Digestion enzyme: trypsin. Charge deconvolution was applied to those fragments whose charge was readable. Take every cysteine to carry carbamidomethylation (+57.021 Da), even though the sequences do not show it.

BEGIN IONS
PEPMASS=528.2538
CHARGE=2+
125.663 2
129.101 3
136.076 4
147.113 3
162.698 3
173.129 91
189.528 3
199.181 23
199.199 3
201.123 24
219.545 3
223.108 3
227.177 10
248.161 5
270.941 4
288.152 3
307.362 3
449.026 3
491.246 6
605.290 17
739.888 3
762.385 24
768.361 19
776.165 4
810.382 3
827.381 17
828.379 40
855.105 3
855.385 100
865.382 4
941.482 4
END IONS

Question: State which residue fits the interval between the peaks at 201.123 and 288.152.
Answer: A difference of 87.029 is observed; it matches serine (S), residue mass 87.032.

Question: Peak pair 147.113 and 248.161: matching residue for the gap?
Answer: Difference 101.048, in line with threonine (T) (residue mass 101.048).

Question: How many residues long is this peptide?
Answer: A total of 9 residues.

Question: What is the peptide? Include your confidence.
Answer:
#1 SLSYNNETK [99%]

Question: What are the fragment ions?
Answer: 147.11 [y1 +K] | 248.16 [y2 +T] | 491.25 [y4 +NE] | 605.29 [y5 +N] | 768.36 [y6 +Y] | 855.39 [y7 +S] | 201.12 [b2 +SL] | 288.15 [b3 +S] | 129.10 [y1-H2O] | 173.13 [a2] | 136.08 [imm Y]